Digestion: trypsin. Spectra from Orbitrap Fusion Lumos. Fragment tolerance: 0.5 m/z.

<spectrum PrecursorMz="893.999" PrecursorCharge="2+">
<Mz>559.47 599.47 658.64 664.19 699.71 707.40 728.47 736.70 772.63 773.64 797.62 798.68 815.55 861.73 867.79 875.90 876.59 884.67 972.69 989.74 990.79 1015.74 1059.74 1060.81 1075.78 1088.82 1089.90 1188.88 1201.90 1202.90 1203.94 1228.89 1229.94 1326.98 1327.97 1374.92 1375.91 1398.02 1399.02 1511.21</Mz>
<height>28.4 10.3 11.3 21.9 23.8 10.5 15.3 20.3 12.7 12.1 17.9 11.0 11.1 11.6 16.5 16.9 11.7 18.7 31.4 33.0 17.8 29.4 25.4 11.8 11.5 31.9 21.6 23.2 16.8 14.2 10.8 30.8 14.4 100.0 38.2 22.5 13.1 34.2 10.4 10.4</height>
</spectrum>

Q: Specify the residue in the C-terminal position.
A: Lysine (K).

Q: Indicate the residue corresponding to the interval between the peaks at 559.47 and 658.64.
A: That is a gap of 99.17, so it matches valine (V) (residue mass 99.07).

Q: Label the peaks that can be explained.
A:
y5: 559.47
y6 +V: 658.64
y9 +LED: 1015.74
y12 +PTL: 1326.98
y12++: 664.19
y13 +A: 1398.02
y13++: 699.71
y14 +I: 1511.21
b7: 772.63
b11: 1228.89
y8-H2O: 884.67
b8-H2O: 867.79
y12 13C: 1327.97
y13 13C: 1399.02

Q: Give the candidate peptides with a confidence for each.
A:
1) LYIAPTLLEDVPLDSK, 0.99

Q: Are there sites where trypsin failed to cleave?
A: None were missed.

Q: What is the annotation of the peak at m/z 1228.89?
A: The signal at m/z 1228.89 corresponds to b11, namely the first 11 residues (LYIAPTLLEDV), charge 1+.

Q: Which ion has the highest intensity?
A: m/z 1326.98 is labelled y12, which refers to the last 12 residues (PTLLEDVPLDSK), charge 1+.